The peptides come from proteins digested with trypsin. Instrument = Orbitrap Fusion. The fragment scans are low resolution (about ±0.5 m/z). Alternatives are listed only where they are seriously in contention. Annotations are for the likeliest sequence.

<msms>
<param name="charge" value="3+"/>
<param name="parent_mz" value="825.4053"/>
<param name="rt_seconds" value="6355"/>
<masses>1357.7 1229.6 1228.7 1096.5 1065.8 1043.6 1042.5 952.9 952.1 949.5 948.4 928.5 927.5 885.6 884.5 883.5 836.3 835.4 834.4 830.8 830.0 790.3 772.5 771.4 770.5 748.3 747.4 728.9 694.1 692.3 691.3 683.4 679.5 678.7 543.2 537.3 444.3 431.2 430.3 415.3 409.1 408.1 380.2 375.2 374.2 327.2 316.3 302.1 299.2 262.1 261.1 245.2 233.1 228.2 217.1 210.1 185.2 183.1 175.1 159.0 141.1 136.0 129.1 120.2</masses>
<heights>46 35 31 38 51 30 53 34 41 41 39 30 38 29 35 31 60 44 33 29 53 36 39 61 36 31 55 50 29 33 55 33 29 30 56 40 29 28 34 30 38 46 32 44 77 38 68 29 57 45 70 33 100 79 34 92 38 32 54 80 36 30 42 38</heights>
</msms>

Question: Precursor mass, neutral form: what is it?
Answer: Result 2473.194 Da; calc: (m/z − 1.00728) × 3.

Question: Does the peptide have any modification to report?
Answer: Modifications to report: none.

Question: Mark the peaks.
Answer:
  175.1 y1 +R
  691.3 y6
  790.3 y7 +V
  927.5 y8 +H
  1042.5 y9 +D
  1228.7 y11 +SV
  1357.7 y12 +E
  728.9 y13^2 +V
  830.0 y15^2 +AM
  952.1 y17^2 +ML
  1065.8 y20^2 +GGI
  159.0 b2 +GT
  327.2 b4-18
  444.3 y4-17 or b10^2
  692.3 y6 iso1
  1043.6 y9 iso1

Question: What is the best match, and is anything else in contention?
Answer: GTSVGGIMLAMVESVDHVTETANR
Est. probability: 99%